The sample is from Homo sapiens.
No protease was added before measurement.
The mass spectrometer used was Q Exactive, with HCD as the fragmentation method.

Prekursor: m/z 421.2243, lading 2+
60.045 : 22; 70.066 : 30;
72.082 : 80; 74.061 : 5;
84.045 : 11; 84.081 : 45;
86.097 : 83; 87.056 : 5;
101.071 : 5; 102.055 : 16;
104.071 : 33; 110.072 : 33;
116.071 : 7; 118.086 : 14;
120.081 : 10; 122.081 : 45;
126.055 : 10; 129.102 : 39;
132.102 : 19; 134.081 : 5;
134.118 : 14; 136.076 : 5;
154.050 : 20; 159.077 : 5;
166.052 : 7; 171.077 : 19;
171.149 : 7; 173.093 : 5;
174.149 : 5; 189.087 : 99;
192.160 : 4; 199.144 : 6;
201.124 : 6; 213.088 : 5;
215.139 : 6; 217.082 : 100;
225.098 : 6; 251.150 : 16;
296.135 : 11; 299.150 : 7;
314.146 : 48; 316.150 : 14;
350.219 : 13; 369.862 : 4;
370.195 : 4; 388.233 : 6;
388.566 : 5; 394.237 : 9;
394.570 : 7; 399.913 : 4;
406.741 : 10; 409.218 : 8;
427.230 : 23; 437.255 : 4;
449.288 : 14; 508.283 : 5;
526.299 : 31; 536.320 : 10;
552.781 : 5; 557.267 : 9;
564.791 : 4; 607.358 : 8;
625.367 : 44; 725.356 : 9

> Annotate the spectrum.
217.08 → b2
189.09 → a2
86.10 → immonium L/I
72.08 → immonium V
314.15 → y3
625.37 → y6
110.07 → immonium H
526.30 → y5
427.23 → y4
60.05 → a1
251.15 → internal-IH
102.06 → immonium E
316.15 → b3
449.29 → internal-VVIH
350.22 → internal-VIH
296.14 → y3-H2O
84.05 → immonium E-H2O
607.36 → y6-H2O
409.22 → y4-H2O
171.15 → internal-VV-CO
199.14 → internal-VV
225.10 → internal-HS
159.08 → y2-H2O
508.28 → y5-H2O

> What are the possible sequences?
SEVVIHSA
Posterior probability: 99%
Other contenders: n/a

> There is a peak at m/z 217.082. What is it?
At m/z 217.082: b2, corresponding to the first 2 residues (SE), charge 1+.

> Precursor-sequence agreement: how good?
Theoretical m/z = 421.2243, thus error = -0.1 ppm.

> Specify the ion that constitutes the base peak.
m/z: 217.082 | Ion: b2 | Description: the first 2 residues (SE), charge 1+